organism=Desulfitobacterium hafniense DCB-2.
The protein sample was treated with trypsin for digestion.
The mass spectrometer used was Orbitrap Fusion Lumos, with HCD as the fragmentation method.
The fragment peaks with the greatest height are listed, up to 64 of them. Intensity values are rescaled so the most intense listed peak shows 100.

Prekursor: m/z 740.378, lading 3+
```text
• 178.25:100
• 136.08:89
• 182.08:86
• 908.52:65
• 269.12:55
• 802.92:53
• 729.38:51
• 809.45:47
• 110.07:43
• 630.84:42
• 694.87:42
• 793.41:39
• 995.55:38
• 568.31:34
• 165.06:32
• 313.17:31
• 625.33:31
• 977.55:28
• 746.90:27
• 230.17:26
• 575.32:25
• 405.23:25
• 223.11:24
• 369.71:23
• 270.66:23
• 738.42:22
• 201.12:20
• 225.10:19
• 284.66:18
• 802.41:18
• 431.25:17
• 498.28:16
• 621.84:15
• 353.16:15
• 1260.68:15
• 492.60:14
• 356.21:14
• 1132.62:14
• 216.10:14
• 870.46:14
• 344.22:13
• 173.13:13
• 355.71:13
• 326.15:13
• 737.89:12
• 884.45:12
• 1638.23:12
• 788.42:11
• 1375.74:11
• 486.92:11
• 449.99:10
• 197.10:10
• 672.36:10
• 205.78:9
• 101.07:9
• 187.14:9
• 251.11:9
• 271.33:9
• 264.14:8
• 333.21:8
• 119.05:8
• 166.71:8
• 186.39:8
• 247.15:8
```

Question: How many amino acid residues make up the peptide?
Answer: The peptide has 18 residues.

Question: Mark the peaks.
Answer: [(101.07, "immonium Q"), (110.07, "immonium H"), (136.08, "immonium Y"), (173.13, "internal LS-CO"), (182.08, "y1"), (197.10, "internal SH-CO"), (201.12, "internal LS"), (216.10, "internal QS"), (225.10, "internal SH"), (230.17, "whole tag"), (251.11, "y2-H2O"), (269.12, "y2"), (284.66, "b3(2+)"), (313.17, "b4(2+)"), (344.22, "b1"), (353.16, "internal SHQ"), (369.71, "b5(2+)"), (405.23, "b6(2+)"), (431.25, "b2"), (498.28, "b8(2+)"), (568.31, "b3"), (621.84, "b10-H2O(2+)"), (625.33, "b4"), (630.84, "b10(2+)"), (694.87, "b11(2+)"), (729.38, "b12-H2O(2+)"), (738.42, "b5"), (793.41, "b13-H2O(2+)"), (802.41, "b13(2+)"), (809.45, "b6"), (908.52, "b7"), (977.55, "b8-H2O"), (995.55, "b8"), (1132.62, "b9"), (1260.68, "b10")]

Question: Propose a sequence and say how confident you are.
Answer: (tmt)-NSHGLAVSHQQSQYALSY (99%)

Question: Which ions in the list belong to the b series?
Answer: b1, b2, b3, b4, b5, b6, b7, b8, b9, b10, b11 and b13.

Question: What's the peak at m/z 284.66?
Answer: m/z 284.66 is b3(2+): the first 3 residues (NSH), charge 2+.

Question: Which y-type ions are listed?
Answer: y1 and y2.